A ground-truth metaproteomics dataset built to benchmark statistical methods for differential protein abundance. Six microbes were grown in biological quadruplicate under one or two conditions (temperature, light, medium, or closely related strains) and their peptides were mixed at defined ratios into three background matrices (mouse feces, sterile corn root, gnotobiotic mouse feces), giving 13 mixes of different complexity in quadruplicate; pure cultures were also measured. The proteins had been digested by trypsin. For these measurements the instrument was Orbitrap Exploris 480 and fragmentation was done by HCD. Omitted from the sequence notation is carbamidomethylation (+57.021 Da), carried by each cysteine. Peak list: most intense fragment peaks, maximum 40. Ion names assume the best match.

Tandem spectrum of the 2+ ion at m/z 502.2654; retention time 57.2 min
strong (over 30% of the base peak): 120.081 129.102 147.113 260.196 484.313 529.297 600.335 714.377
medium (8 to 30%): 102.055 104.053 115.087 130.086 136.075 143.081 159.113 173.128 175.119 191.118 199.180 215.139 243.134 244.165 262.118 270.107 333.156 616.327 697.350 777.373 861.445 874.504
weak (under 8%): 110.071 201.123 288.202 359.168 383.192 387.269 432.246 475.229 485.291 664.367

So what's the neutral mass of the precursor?
Taking the proton mass 1.00728 off the m/z and then multiplying by 2 gives 1002.516 Da.

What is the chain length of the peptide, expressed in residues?
It contains 10 residues.

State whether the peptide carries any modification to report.
No, there is none to report.

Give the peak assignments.
115.087 (a2) | 120.081 (immonium F) | 129.102 (y1-H2O) | 130.086 (y1-NH3) | 143.081 (b2) | 147.113 (y1) | 260.196 (y2) | 262.118 (internal-FN) | 270.107 (internal-PGD) | 333.156 (internal-AFN) | 383.192 (internal-PGDI) | 432.246 (y4) | 475.229 (b5) | 529.297 (y5) | 600.335 (y6) | 697.350 (y7-NH3) | 714.377 (y7) | 861.445 (y8)

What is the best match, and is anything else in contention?
AAFNAPGDIK
Estimated probability: 0.99